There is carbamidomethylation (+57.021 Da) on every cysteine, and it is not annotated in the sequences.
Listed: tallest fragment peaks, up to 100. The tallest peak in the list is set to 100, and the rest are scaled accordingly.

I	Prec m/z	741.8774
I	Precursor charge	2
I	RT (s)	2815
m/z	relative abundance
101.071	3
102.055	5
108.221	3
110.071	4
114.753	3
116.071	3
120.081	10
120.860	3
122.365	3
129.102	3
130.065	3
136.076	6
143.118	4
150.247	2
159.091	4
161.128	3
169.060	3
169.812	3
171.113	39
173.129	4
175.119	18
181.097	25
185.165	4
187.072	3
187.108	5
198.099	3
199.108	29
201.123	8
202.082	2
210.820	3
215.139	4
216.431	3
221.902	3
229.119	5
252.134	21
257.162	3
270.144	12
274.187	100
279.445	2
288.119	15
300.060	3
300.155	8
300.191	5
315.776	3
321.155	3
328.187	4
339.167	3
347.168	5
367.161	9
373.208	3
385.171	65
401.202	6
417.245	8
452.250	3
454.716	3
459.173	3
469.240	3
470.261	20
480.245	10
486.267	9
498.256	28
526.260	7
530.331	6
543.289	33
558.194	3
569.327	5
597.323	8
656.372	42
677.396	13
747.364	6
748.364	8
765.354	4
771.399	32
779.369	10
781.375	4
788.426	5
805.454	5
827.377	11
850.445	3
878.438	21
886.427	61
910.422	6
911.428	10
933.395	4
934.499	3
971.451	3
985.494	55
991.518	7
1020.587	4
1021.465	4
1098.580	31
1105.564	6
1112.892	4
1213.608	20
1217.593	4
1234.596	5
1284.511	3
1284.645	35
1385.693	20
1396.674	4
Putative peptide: PTADLVDDIGPDVR
ID confidence: 0.99
Runners-up: -
Matched intensity: 73%
Cleavages seen: 12 of 13
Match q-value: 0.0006
Organism: Mycobacterium tuberculosis
Measured neutral mass: 1481.740 Da
Order taken from the database: P11-D12
Annotation:
175.119,y1
274.187,y2
486.267,y4
543.289,y5
656.372,y6
771.399,y7
886.427,y8
985.494,y9
1098.580,y10
1213.608,y11
1284.645,y12
1385.693,y13
199.108,b2
270.144,b3
385.171,b4
498.256,b5
597.323,b6
827.377,b8
257.162,y2-NH3
469.240,y4-NH3
526.260,y5-NH3
181.097,b2-H2O
252.134,b3-H2O
367.161,b4-H2O
480.245,b5-H2O
171.113,a2
470.261,a5
569.327,a6
187.072,int. AD
201.123,int. DL-CO
229.119,int. DL
288.119,int. TAD
300.155,int. ADL
328.187,int. DLV
401.202,int. TADL

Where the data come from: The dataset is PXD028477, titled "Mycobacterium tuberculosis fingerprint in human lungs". Organisms in this study: Homo sapiens and Mycobacterium tuberculosis H37Rv. Experimental condition: material: exhaled breath condensate; extract: total protein, trypsin digest. Cleaved with trypsin. What were the spectra measured on? Q Exactive HF-X.